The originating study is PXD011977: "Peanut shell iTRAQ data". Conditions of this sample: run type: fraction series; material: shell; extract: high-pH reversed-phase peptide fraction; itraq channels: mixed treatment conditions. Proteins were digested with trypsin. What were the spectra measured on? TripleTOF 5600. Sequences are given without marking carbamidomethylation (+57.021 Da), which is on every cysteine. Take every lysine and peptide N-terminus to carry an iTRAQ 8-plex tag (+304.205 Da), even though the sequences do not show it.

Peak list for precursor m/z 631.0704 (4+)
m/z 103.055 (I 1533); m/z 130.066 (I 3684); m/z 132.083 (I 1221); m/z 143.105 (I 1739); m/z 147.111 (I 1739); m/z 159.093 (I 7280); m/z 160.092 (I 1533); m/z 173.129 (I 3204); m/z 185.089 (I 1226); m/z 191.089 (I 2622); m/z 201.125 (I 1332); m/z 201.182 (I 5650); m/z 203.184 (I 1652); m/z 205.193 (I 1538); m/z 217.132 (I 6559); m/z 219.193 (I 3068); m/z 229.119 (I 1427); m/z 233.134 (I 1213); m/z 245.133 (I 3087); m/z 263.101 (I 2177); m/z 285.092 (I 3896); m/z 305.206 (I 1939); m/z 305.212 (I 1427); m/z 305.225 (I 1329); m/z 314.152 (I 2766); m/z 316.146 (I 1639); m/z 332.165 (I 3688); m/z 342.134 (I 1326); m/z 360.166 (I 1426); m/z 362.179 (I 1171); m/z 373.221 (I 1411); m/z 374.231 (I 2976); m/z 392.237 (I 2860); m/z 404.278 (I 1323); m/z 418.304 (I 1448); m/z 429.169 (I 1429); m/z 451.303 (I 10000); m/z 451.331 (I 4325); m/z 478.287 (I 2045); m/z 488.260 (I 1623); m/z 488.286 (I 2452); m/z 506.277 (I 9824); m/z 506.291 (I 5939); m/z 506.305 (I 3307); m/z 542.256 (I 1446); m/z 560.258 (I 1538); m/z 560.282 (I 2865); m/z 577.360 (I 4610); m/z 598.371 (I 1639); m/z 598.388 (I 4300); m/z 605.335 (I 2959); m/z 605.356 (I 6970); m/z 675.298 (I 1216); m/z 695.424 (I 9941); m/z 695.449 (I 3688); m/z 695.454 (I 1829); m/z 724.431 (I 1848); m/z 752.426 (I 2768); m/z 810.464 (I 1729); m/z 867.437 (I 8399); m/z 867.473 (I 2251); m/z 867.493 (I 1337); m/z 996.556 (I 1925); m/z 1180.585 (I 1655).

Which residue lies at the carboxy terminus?
K (lysine).

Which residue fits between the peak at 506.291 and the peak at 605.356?
With a residue mass of 99.068, valine (V) matches the gap of 99.065.

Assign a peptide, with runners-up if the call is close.
SNVFDPFSLDVWDPFK 99%

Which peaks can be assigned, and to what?
- W immonium, 159.093
- intact tag, 305.212
- internal PFS-H2O, 314.152
- internal SLD, 316.146
- internal PFS, 332.165
- b1, 392.237
- y1, 451.331
- a2, 478.287
- b2-H2O, 488.286
- b2, 506.291
- a3, 577.360
- y2, 598.388
- b3, 605.356
- y3, 695.449
- a4, 724.431
- b4, 752.426
- y4, 810.464
- b5, 867.437
- y5, 996.556
- b8-H2O, 1180.585

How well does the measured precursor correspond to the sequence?
Referenced to the computed m/z of 631.0860, the error is -24.8 ppm.

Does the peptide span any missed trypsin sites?
No missed cleavages.